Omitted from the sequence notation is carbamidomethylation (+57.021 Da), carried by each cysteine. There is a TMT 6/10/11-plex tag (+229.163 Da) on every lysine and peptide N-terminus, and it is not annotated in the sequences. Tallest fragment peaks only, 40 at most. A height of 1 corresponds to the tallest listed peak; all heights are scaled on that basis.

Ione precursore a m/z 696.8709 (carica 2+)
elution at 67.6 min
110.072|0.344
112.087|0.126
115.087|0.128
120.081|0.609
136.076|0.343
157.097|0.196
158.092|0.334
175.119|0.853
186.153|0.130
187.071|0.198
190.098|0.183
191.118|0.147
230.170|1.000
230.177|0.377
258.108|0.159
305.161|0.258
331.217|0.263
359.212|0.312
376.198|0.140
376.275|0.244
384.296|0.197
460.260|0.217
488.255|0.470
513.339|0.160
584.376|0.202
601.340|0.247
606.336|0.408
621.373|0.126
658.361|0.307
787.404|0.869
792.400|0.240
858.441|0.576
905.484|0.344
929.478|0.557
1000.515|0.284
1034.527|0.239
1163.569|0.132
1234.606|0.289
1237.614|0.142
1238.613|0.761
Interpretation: EELGEAAAAFR [99%]
Modified residues: only the fixed ones; Elemental formula: C58[13C]4H98N15[15N]O20; Precursor mass error: +1.8 ppm; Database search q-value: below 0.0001; Protein's organism: Homo sapiens; Precursor neutral mass: 1391.727 Da
Ions assigned:
110.072|0.344 <?>
112.087|0.126 <imm. R-NH3>
115.087|0.128 <?>
120.081|0.609 <imm. F>
136.076|0.343 <?>
157.097|0.196 <?>
158.092|0.334 <y1-NH3>
175.119|0.853 <y1>
186.153|0.130 <?>
187.071|0.198 <internal GE>
190.098|0.183 <?>
191.118|0.147 <?>
230.170|1.000 <whole tag>
230.177|0.377 <?>
258.108|0.159 <internal GEA>
305.161|0.258 <y2-NH3>
331.217|0.263 <a1>
359.212|0.312 <b1>
376.198|0.140 <y3-NH3>
376.275|0.244 <?>
384.296|0.197 <?>
460.260|0.217 <a2>
488.255|0.470 <b2>
513.339|0.160 <?>
584.376|0.202 <?>
601.340|0.247 <b3>
606.336|0.408 <y6>
621.373|0.126 <?>
658.361|0.307 <b4>
787.404|0.869 <b5>
792.400|0.240 <y8>
858.441|0.576 <b6>
905.484|0.344 <y9>
929.478|0.557 <b7>
1000.515|0.284 <b8>
1034.527|0.239 <y10>
1163.569|0.132 <?>
1234.606|0.289 <?>
1237.614|0.142 <?>
1238.613|0.761 <?>

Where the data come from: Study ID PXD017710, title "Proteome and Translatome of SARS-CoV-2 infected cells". Origin (species): Homo sapiens. Sample details: run type: fraction series; material: cells; fraction: 2. The digest was prepared with trypsin. Instrument and fragmentation method: Q Exactive HF, HCD.